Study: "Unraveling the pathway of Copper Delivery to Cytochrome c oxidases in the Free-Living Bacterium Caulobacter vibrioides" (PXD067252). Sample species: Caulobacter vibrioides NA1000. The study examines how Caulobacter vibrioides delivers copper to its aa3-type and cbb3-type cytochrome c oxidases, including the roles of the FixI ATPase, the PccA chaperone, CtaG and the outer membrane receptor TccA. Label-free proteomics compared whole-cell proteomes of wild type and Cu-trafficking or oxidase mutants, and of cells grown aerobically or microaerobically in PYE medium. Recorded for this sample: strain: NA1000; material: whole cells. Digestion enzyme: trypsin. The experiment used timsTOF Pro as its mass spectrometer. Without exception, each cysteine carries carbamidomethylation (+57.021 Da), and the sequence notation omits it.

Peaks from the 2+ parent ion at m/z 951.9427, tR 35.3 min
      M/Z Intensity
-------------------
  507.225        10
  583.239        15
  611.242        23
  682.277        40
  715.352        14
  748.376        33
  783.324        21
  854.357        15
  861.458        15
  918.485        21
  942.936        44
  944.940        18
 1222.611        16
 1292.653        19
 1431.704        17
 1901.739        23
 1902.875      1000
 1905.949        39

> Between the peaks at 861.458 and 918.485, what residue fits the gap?
The gap is 57.027, which matches glycine (G), residue mass 57.021.

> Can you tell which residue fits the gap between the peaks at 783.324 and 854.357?
The spacing comes out at 71.033. That corresponds to alanine (A), residue mass 71.037.

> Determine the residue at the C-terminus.
That is arginine (R).

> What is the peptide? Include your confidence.
ATGEDHATAMGIGALMNSR
Match probability: 0.99

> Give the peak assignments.
507.225,y4
748.376,y7 +GAL
861.458,y8 +I
918.485,y9 +G
1292.653,y13
715.352,y14++ +H
611.242,b6
682.277,b7 +A
783.324,b8 +T
854.357,b9 +A
942.936,parent-H2O++
1902.875,parent

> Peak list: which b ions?
b6, b7, b8 and b9.